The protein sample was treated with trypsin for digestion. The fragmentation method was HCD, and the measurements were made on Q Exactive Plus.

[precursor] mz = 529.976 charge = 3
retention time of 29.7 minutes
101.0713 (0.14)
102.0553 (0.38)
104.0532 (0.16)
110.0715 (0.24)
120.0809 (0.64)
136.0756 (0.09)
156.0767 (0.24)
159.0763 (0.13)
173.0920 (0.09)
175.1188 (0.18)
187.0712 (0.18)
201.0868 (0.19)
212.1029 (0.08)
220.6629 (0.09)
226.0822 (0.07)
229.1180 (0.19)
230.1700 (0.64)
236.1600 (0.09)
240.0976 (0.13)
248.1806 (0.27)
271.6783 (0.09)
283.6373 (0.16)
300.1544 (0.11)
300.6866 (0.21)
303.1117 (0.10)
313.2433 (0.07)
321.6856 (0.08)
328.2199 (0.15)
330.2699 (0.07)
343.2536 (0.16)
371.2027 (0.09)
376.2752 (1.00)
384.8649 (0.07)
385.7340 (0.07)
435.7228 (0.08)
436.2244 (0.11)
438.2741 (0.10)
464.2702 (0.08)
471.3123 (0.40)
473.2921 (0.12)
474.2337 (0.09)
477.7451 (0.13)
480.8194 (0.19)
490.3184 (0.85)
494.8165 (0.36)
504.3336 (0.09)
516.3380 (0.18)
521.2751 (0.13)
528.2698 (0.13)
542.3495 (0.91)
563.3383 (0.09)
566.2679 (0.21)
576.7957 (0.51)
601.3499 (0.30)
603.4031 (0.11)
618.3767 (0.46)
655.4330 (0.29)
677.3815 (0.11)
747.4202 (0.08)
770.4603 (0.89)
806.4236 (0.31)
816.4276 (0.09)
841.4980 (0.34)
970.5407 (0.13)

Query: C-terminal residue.
That is lysine (K).

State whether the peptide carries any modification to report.
Yes (a TMT 6/10/11-plex tag on the N-terminus and a TMT 6/10/11-plex tag on K10).

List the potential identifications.
* (+229.16)-IQALDAEQNK(+229.16) | 0.99

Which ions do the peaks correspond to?
immonium Q 101.0713; immonium E 102.0553; int(DA-CO) 159.0763; int(AE-CO) 173.0920; int(DA) 187.0712; int(AE) 201.0868; int(LD) 229.1180; intact tag 230.1700; int(ALD) 300.1544; b1 343.2536; y1 376.2752; b2 471.3123; y2-NH3 473.2921; y2 490.3184; b3 542.3495; y3-NH3 601.3499; y3 618.3767; b4 655.4330; y4 747.4202; b5 770.4603; b6 841.4980; b7 970.5407

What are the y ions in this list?
y1, y2, y3 and y4.

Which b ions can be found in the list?
b1, b2, b3, b4, b5, b6 and b7.